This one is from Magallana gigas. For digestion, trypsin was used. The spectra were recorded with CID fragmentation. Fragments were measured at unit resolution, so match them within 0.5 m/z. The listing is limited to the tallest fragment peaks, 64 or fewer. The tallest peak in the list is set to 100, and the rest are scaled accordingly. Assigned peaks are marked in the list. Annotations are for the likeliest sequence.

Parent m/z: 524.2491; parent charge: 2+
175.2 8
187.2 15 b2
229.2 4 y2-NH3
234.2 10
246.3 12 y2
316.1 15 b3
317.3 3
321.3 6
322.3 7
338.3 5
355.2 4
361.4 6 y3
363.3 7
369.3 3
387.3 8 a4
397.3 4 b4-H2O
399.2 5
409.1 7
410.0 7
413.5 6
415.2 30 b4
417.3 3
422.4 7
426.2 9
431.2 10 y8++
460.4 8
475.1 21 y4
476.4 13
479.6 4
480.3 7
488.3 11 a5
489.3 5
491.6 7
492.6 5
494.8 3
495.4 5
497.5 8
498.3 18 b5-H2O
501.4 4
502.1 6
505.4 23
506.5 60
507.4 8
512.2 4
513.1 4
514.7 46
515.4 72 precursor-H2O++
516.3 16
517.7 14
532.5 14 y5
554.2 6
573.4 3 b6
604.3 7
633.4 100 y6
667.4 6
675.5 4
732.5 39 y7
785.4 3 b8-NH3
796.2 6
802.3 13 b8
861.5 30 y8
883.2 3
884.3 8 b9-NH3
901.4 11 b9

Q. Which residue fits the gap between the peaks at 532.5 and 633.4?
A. Gap 100.9: threonine (T), residue mass 101.0.

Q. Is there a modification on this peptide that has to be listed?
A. None.

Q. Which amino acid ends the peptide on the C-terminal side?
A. K, lysine.

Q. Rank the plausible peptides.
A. GEEVTGNDVK (99%)

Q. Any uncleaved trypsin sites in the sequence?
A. None were missed.